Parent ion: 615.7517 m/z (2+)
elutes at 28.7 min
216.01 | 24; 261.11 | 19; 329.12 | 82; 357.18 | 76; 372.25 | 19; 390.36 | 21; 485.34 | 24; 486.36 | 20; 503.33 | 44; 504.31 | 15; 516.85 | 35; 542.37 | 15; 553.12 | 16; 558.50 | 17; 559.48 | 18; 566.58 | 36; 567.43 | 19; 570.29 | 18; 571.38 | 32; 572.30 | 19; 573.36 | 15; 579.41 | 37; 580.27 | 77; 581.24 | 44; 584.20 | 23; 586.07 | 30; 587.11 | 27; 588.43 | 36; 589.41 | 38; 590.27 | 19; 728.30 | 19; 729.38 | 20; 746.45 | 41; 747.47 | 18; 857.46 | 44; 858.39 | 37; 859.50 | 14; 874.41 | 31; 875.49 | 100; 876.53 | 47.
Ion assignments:
- a2, 329.12
- b2, 357.18
- y3-H2O, 372.25
- y3, 390.36
- b3 or y4-H2O, 485.34
- y4, 503.33
- y4+i, 504.31
- y7²⁺, 559.48
- b4, 728.30
- y5-NH3, 729.38
- y5, 746.45
- y5+i, 747.47
- y6, 874.41
Top candidate: IY[+79.9663]QY[+79.9663]IQSR
Confidence in the match: secure, 99%
Also possible: nothing close
PTMs: phosphorylation on Y2 and phosphorylation on Y4
Mass error: +0.4 ppm
Intensity explained: 33%
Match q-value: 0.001

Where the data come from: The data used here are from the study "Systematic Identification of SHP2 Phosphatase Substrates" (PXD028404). Sampled organism(s): Homo sapiens. Sample details: strain: HEK293 SHP2 knockout; material: cells; genotype: wild-type SHP2; treatment: EGF; extract: global, PT66 phosphotyrosine antibody and PolyMAC enrichment. Enzyme: trypsin. Spectra from LTQ Orbitrap Velos, fragmentation method CID. Fragment masses are of low resolution, good to about 0.5 m/z.